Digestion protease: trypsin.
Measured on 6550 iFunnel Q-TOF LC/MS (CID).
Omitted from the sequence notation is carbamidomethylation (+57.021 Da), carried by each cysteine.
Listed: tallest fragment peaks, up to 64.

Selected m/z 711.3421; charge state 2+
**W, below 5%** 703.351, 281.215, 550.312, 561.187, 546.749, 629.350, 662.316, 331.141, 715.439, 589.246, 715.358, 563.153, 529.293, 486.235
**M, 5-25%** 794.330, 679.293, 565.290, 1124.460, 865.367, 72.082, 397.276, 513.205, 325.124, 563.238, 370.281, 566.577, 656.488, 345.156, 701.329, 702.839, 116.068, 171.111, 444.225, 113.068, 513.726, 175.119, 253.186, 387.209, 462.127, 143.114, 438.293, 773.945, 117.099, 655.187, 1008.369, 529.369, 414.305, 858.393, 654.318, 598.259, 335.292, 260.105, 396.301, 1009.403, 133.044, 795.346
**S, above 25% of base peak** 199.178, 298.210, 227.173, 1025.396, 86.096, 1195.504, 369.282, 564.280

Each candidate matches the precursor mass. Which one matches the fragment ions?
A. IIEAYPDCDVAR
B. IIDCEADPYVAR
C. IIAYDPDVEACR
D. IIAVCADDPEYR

The answer is IIAVCADDPEYR, option D.

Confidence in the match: 99%
Interpreted peaks: 72.082 -> immonium V, 86.096 -> immonium L/I, 133.044 -> immonium C(cam), 171.111 -> int. AV, 175.119 -> y1, 199.178 -> a2, 227.173 -> b2, 260.105 -> int. VC, 298.210 -> b3, 331.141 -> int. AVC, 369.282 -> a4, 397.276 -> b4, 444.225 -> int. IAVC, 462.127 -> int. CADD, 513.205 -> y8++, 564.280 -> y4, 589.246 -> y10-H2O++, 598.259 -> y10++, 679.293 -> y5, 702.839 -> prec-NH3++, 794.330 -> y6, 858.393 -> b8, 865.367 -> y7, 1008.369 -> y8-NH3, 1025.396 -> y8, 1124.460 -> y9, 1195.504 -> y10